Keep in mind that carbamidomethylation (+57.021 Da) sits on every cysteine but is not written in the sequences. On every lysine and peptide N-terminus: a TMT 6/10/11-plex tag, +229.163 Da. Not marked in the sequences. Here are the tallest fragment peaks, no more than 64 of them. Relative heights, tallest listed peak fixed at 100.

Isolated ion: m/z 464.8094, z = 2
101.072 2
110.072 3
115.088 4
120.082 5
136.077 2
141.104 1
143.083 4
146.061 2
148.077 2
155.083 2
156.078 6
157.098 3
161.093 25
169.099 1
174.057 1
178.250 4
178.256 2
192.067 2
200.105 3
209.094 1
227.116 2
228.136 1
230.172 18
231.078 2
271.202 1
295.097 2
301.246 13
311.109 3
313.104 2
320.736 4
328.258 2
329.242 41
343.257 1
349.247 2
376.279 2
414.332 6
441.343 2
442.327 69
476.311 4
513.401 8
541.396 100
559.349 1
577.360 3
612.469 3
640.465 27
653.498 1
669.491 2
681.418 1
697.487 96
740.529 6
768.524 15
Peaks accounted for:
541.396: b3
697.487: b5
442.327: b2
329.242: b1
640.465: b4
161.093: y2
230.172: tag ion
768.524: b6
301.246: a1
513.401: a3
740.529: a6
414.332: a2
143.083: y2-H2O
157.098: int VG
612.469: a4
200.105: int GAA
669.491: a5
228.136: int VGA
First choice: VIVVGAAA (99%)
Modified residues: only the fixed ones
Formula: C40[13C]4H78N9[15N]O11
Explained intensity: 85%
Bonds covered: 6 of 7
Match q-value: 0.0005
From protein: Putative cell wall binding repeat 2-containing protein (Dhaf_4483, B8FWI6)
Position in protein: 108-115
Precursor neutral mass: 927.604 Da
Termini: one end was not made by the enzyme

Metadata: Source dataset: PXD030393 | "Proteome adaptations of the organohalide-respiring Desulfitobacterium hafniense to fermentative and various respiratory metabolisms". Sample origin: Desulfitobacterium hafniense DCB-2. Recorded for this sample: strain: DCB-2; material: cells; extract: OFF-Gel peptide fraction; fraction: 04. Digestion of the proteins employed trypsin. Which instrument and fragmentation? Orbitrap Fusion Lumos and HCD.